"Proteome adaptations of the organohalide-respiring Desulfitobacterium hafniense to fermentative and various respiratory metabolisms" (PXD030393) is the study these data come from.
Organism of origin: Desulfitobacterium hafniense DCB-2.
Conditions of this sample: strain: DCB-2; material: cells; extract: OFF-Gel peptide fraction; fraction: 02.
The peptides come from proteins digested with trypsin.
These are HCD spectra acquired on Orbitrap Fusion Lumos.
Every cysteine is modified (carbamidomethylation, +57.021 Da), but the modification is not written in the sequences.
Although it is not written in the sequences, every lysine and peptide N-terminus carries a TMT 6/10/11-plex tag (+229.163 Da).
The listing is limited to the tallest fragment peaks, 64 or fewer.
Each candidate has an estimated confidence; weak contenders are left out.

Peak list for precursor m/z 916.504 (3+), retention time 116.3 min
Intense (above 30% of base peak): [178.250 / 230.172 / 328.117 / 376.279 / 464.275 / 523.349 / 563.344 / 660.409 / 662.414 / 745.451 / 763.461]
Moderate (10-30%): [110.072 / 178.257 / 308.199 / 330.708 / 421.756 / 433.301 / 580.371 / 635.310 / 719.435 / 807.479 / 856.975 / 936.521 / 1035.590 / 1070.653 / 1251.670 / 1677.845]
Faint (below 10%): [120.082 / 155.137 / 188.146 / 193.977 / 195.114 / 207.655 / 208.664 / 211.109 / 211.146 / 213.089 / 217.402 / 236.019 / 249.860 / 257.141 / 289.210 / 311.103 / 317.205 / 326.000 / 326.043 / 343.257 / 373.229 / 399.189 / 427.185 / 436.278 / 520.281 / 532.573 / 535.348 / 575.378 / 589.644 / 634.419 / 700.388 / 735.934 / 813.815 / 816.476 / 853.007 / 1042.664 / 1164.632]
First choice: SFVVTPPLPDDVSEVEFHFK (secure)
PTMs: only the fixed ones
Chemical formula: C124[13C]8H197N25[15N]2O36
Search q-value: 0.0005
Source protein: Uncharacterized protein (Dhaf_0658, B8FVT7)
Protein positions: 160-179
Protein's organism: Desulfitobacterium hafniense
Measured neutral mass: 2746.490 Da
Cleavage: one end was not made by the enzyme
Order not fixed by the main ion series: P6-L8, P9-V12
Ions assigned:
* 376.28 = y1
* 523.35 = y2
* 660.41 = y3
* 330.71 = y3²⁺
* 807.48 = y4
* 936.52 = y5
* 1035.59 = y6
* 1164.63 = y7
* 1251.67 = y8
* 1677.85 = y12
* 317.21 = b1
* 464.28 = b2
* 563.34 = b3
* 662.41 = b4
* 763.46 = b5
* 1070.65 = b8
* 745.45 = b5-H2O
* 289.21 = a1
* 436.28 = a2
* 535.35 = a3
* 634.42 = a4
* 1042.66 = a8
* 195.11 = PP internal
* 211.15 = PL internal
* 213.09 = PD internal
* 308.20 = PPL internal
* 328.12 = PDD internal
* 427.19 = PDDV internal
* 520.28 = PPLPD internal
* 635.31 = PPLPDD internal
* 110.07 = Imm-H
* 120.08 = Imm-F
* 230.17 = intact tag